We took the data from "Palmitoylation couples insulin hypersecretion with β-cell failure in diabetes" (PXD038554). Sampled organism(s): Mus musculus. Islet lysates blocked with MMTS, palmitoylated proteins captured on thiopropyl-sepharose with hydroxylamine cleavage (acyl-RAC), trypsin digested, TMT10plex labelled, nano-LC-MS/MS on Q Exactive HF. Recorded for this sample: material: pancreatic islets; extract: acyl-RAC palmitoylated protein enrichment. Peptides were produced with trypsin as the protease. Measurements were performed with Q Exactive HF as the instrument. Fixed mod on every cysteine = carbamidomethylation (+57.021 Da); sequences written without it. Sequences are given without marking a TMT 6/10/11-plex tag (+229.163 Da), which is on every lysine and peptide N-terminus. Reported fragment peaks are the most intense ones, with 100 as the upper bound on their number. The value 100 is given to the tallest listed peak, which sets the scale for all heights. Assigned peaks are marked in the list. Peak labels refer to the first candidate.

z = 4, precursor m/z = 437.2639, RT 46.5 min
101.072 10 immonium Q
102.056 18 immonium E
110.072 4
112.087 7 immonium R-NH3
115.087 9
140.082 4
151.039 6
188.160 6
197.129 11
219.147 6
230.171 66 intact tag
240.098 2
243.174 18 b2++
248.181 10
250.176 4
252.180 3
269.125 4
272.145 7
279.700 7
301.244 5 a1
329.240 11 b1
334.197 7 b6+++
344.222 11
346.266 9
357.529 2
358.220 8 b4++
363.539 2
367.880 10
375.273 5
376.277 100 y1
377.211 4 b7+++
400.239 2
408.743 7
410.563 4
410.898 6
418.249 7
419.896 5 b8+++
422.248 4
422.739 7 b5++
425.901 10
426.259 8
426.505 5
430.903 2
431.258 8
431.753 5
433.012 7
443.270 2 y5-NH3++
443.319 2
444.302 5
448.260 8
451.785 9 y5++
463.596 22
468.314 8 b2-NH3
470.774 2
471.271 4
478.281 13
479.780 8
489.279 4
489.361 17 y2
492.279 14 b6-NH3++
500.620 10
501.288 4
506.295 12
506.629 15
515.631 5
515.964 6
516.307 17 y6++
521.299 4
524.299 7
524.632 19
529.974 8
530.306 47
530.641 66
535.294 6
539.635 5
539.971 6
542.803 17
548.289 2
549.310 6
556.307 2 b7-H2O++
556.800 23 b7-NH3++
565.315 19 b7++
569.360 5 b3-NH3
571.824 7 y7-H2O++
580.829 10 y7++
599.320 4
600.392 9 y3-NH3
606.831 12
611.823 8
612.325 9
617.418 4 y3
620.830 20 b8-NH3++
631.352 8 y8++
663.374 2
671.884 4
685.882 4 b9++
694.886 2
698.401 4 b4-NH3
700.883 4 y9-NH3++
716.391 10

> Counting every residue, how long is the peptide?
Residue count: 10.

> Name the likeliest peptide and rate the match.
* VRTEEREQIK (confidence 99%)

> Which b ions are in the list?
b1, b2, b4, b5, b6, b7, b8 and b9.